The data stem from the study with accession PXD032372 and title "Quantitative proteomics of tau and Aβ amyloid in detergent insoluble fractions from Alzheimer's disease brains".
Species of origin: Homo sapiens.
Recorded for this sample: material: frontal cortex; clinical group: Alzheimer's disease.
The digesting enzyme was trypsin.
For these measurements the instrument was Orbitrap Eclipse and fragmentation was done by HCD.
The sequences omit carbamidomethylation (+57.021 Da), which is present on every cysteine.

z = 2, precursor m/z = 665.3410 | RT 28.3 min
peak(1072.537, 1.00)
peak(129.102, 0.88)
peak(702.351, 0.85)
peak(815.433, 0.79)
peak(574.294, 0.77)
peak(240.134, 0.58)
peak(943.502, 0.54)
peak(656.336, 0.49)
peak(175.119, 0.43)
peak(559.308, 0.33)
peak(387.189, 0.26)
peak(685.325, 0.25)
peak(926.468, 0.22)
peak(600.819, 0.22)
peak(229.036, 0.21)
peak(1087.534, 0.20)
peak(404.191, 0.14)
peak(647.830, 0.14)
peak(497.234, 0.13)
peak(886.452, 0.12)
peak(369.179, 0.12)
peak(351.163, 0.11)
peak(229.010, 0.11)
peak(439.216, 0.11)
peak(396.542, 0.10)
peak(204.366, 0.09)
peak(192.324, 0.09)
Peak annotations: y1 +R 175.12, y3 +ND 404.19, y5 +GL 574.29, y6 +Q 702.35, y7 +L 815.43, y8 +Q 943.50, y9 +E 1072.54, y10^2+ +K 600.82, b3 +EKE 387.19, y6-17 685.33, y8-17 926.47, b2-18 240.13, b3-18 369.18, b4-18 497.23, precursor-18^2+ 656.34
Candidate: EKEQLQGLNDR (confidence 0.99)
Formula: C54H92N18O21
Monoisotopic mass: 1328.6684 Da
Precursor error: -0.7 ppm
Explained intensity: 73%
Measured neutral mass: 1328.667 Da
Cleavage: one end was not made by the enzyme